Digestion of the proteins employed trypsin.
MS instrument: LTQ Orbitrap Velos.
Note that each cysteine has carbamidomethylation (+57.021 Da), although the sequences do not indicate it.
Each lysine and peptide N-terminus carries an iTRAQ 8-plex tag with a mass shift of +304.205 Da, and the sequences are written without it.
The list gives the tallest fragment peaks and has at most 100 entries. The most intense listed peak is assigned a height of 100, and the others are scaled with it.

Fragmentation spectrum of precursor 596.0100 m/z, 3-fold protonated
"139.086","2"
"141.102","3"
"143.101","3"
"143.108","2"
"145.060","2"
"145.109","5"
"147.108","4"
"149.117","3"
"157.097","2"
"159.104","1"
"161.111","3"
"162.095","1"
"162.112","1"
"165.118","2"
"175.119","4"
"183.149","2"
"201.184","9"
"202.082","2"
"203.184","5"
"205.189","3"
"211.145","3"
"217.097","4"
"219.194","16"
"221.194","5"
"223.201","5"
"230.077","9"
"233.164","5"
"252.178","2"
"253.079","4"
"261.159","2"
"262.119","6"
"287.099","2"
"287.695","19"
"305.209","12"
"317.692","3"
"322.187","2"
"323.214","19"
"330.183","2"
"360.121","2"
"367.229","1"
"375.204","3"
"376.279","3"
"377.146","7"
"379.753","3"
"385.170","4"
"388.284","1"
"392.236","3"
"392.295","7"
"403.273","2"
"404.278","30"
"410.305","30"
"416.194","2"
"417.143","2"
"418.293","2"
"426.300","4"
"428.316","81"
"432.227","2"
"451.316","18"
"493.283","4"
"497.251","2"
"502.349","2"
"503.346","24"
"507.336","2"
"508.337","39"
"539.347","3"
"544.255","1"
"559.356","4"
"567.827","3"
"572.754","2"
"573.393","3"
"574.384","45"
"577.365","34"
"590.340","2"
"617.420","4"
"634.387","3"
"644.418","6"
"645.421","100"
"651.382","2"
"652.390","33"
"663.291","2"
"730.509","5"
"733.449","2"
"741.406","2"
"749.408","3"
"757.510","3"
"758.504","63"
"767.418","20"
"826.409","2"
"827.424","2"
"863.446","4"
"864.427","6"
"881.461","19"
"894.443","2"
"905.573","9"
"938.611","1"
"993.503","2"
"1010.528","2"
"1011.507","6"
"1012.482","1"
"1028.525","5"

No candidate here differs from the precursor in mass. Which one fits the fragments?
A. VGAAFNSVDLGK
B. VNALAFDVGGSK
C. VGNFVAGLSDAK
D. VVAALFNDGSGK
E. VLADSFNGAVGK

It is D, VVAALFNDGSGK.

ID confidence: strong
Peak identities:
* 145.060 = internal-GS
* 202.082 = internal-GSG
* 230.077 = internal-ND
* 233.164 = internal-LF-28
* 261.159 = internal-LF
* 262.119 = internal-FN
* 287.099 = internal-NDG
* 305.209 = whole tag
* 317.692 = y4-18(2+)
* 375.204 = y5-18(2+)
* 377.146 = internal-FND
* 404.278 = b1
* 432.227 = y6-18(2+)
* 451.316 = y1
* 503.346 = b2
* 508.337 = y2
* 574.384 = b3
* 590.340 = p-17(3+)
* 645.421 = b4
* 652.390 = y4
* 730.509 = a5
* 749.408 = y5-18
* 758.504 = b5
* 767.418 = y5
* 863.446 = y6-18
* 864.427 = y6-17
* 881.461 = y6
* 905.573 = b6
* 1011.507 = y7-17
* 1028.525 = y7